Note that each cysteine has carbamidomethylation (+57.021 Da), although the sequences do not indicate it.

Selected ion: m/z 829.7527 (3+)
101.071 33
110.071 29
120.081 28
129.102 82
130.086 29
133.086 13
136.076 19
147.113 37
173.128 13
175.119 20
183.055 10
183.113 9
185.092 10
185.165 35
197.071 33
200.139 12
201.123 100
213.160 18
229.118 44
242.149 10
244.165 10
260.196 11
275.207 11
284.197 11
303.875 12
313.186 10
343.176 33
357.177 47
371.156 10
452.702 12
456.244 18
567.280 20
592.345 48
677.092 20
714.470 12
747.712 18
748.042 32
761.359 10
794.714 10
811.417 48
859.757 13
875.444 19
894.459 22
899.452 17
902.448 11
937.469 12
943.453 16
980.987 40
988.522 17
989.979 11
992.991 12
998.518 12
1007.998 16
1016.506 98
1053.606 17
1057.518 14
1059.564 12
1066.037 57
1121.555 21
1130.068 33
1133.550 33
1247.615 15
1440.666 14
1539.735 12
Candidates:
  DIQVASNEILRDPCFHPGYKK (fairly high, 90%)
Mods: only the fixed ones | Theoretical neutral mass: 2486.2376 Da | Error: -0.5 ppm | Share of listed intensity explained: 58% | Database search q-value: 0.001 | Species: Homo sapiens
Fragment annotation: 101.07 (imm(Q)), 110.07 (imm(H)), 120.08 (imm(F)), 129.10 (y(1)-18), 130.09 (y(1)-17), 136.08 (imm(Y)), 147.11 (y(1)), 201.12 (a(2)), 229.12 (b(2)), 242.15 (IQ internal), 275.21 (y(2)), 357.18 (b(3)), 456.24 (b(4)), 567.28 (y(9)(2+)), 592.35 (y(5)), 937.47 (y(15)(2+)), 980.99 (y(16)(2+)), 1008.00 (y(17)-17(2+)), 1016.51 (y(17)(2+)), 1057.52 (y(18)-17(2+)), 1066.04 (y(18)(2+)), 1121.56 (y(19)-17(2+)), 1130.07 (y(19)(2+)), 1133.55 (y(9))

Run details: Source organism: Homo sapiens. Experimental condition: material: right atrium biopsy; clinical group: mitral valve regurgitation; fraction: 10. The digestion used trypsin. Which instrument and fragmentation? Q Exactive and HCD.